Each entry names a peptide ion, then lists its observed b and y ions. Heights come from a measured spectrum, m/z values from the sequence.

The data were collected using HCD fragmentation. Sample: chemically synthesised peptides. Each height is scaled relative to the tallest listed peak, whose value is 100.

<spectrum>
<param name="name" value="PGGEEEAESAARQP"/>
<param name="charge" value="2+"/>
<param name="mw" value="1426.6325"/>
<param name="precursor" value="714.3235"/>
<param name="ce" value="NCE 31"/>
<mz>116.071 155.081 212.103 341.146 400.230 470.188 471.267 542.305 592.763 599.231 629.337 656.792 665.797 670.268 758.379 799.310 829.416 958.459 1087.501 1273.566 1312.576 1330.587</mz>
<intensity>11 42 39 71 27 50 28 28 18 48 96 95 18 15 67 26 100 68 67 39 16 66</intensity>
<ion>"y1" "b2" "b3" "b4" "y3" "b5" "y4" "y5" "b12²⁺" "b6" "y6" "b13²⁺" "y13²⁺" "b7" "y7" "b8" "y8" "y9" "y10" "y12" "b13" "y13"</ion>
</spectrum>

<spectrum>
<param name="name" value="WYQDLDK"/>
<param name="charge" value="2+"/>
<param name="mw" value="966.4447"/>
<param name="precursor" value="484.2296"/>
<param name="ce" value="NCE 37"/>
<mz>147.113 262.140 350.150 375.224 490.251 618.309 781.373</mz>
<intensity>78 100 11 71 77 32 84</intensity>
<ion>"y1" "y2" "b2" "y3" "y4" "y5" "y6"</ion>
</spectrum>

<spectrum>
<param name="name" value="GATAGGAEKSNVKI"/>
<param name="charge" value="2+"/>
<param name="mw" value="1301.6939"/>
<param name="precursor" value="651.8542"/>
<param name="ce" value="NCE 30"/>
<mz>129.066 230.114 260.197 301.151 358.172 486.231 501.783 537.301 560.340 586.307 587.825 688.435 743.368 817.478 888.515 944.443 1002.558 1043.512 1073.595</mz>
<intensity>7 81 100 19 15 9 37 45 15 11 61 20 30 13 12 30 87 77 33</intensity>
<ion>"b2" "b3" "y2" "b4" "b5" "b7" "y10²⁺" "y11²⁺" "y5" "b13²⁺" "y12²⁺" "y6" "b9" "y7" "y8" "b11" "y10" "b12" "y11"</ion>
</spectrum>

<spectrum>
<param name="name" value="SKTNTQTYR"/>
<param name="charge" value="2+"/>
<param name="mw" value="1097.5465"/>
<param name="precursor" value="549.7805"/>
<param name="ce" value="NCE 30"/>
<mz>175.119 216.134 317.182 338.182 431.225 439.230 506.265 532.273 567.289 668.336 782.379 883.427</mz>
<intensity>10 49 8 3 2 5 14 9 8 12 28 100</intensity>
<ion>"y1" "b2" "b3" "y2" "b4" "y3" "y8²⁺" "b5" "y4" "y5" "y6" "y7"</ion>
</spectrum>

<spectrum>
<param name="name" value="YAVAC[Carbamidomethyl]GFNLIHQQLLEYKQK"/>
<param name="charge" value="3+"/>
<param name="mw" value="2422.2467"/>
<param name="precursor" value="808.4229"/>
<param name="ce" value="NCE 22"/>
<mz>235.108 334.176 405.213 565.244 827.967 901.502 930.012 1010.028 1045.546 1095.080</mz>
<intensity>71 47 24 12 12 6 53 71 100 35</intensity>
<ion>"b2" "b3" "b4" "b5" "y13²⁺" "y14²⁺" "y15²⁺" "y16²⁺" "y17²⁺" "y18²⁺"</ion>
</spectrum>

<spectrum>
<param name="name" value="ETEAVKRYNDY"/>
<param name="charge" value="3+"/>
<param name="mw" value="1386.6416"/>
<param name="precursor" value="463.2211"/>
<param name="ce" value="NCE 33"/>
<mz>182.081 231.098 297.108 429.709 479.243 489.256 514.762 579.283 629.807 730.315 858.410 957.479 1028.516</mz>
<intensity>100 14 17 13 20 9 49 32 25 21 33 13 8</intensity>
<ion>"y1" "b2" "y2" "y6²⁺" "y7²⁺" "b8²⁺" "y8²⁺" "y9²⁺" "y10²⁺" "y5" "y6" "y7" "y8"</ion>
</spectrum>

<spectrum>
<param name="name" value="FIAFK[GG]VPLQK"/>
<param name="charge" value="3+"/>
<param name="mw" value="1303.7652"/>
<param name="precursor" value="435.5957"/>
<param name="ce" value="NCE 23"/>
<mz>147.113 243.158 261.160 275.171 292.692 332.197 361.205 388.255 410.739 413.761 479.265 485.308 487.295 522.814 579.356 584.377 721.403 820.472 826.515</mz>
<intensity>6 29 36 7 1 11 6 4 6 12 4 100 14 48 5 15 5 3 4</intensity>
<ion>"y1" "y4²⁺" "b2" "y2" "y5²⁺" "b3" "b5²⁺" "y3" "b6²⁺" "y6²⁺" "b4" "y4" "y7²⁺" "y8²⁺" "y9²⁺" "y5" "b5" "b6" "y6"</ion>
</spectrum>

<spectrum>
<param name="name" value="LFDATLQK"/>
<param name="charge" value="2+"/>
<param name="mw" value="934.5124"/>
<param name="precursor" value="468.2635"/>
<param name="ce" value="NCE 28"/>
<mz>147.113 261.160 275.171 376.187 388.255 411.721 489.303 560.340 675.367 822.436</mz>
<intensity>21 13 9 4 5 2 7 17 100 41</intensity>
<ion>"y1" "b2" "y2" "b3" "y3" "y7²⁺" "y4" "y5" "y6" "y7"</ion>
</spectrum>

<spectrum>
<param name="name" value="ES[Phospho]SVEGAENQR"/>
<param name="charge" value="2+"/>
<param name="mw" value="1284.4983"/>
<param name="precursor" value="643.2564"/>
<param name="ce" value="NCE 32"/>
<mz>175.119 297.048 303.178 417.220 546.263 617.300 674.322 803.364 902.433 989.465</mz>
<intensity>8 3 5 14 21 16 100 87 10 6</intensity>
<ion>"y1" "b2" "y2" "y3" "y4" "y5" "y6" "y7" "y8" "y9"</ion>
</spectrum>

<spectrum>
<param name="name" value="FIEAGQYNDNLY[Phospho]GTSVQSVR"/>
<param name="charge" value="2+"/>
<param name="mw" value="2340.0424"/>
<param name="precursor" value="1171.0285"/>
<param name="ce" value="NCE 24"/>
<mz>175.119 261.160 274.187 361.219 390.202 461.239 489.278 588.346 646.320 675.378 776.426 809.383 833.448 912.402 923.426 940.912 976.431 1038.453 1040.952 1076.477 1152.496 1189.561 1265.580 1303.604 1418.631 1508.609 1532.674 1695.737</mz>
<intensity>35 12 9 45 29 11 58 33 36 52 12 28 100 11 12 35 95 30 73 92 14 34 26 49 30 27 50 42</intensity>
<ion>"y1" "b2" "y2" "y3" "b3" "b4" "y4" "y5" "b6" "y6" "y7" "b7" "y8" "y15²⁺" "b8" "y16²⁺" "y17²⁺" "b9" "y18²⁺" "y9" "b10" "y10" "b11" "y11" "y12" "b12" "y13" "y14"</ion>
</spectrum>

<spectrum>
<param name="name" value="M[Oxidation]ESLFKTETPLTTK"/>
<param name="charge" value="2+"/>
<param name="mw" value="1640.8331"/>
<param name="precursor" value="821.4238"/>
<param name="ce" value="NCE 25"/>
<mz>147.113 248.160 277.085 349.208 364.117 477.201 559.345 624.270 639.869 660.393 683.385 697.847 752.365 789.435 853.412 890.483 982.455 1018.578 1083.503 1165.646 1278.730 1293.640 1365.762 1394.687</mz>
<intensity>3 6 6 8 3 4 10 5 2 6 13 1 2 100 2 14 3 11 6 11 3 3 3 3</intensity>
<ion>"y1" "y2" "b2" "y3" "b3" "b4" "y5" "b5" "y11²⁺" "y6" "y12²⁺" "b12²⁺" "b6" "y7" "b7" "y8" "b8" "y9" "b9" "y10" "y11" "b11" "y12" "b12"</ion>
</spectrum>

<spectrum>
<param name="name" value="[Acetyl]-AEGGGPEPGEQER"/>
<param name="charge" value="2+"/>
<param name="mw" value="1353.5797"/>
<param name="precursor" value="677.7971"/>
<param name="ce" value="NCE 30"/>
<mz>175.119 243.098 300.119 304.162 357.140 358.172 414.162 432.220 471.220 499.731 528.241 556.752 561.263 618.284 715.337 844.380 941.432 998.454 1055.475 1112.497</mz>
<intensity>7 9 16 3 15 11 6 8 8 3 1 2 2 5 100 4 28 11 8 7</intensity>
<ion>"y1" "b2" "b3" "y2" "b4" "y6²⁺" "b5" "y3" "y8²⁺" "y9²⁺" "y10²⁺" "y11²⁺" "y4" "y5" "y6" "y7" "y8" "y9" "y10" "y11"</ion>
</spectrum>

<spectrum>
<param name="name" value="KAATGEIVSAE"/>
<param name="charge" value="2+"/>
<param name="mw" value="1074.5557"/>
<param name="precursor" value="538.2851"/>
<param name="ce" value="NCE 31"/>
<mz>148.060 200.139 219.098 271.176 306.130 336.190 372.224 385.724 405.198 429.246 558.288 671.372 770.441 857.473 928.510</mz>
<intensity>100 2 56 4 30 3 3 2 6 12 26 57 57 29 22</intensity>
<ion>"y1" "b2" "y2" "b3" "y3" "b7²⁺" "b4" "b8²⁺" "y4" "b5" "b6" "b7" "b8" "b9" "b10"</ion>
</spectrum>

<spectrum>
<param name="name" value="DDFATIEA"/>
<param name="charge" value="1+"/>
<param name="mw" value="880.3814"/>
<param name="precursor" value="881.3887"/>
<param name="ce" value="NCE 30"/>
<mz>219.098 231.061 378.130 449.167 550.214 663.298</mz>
<intensity>16 23 100 44 46 7</intensity>
<ion>"y2" "b2" "b3" "b4" "b5" "b6"</ion>
</spectrum>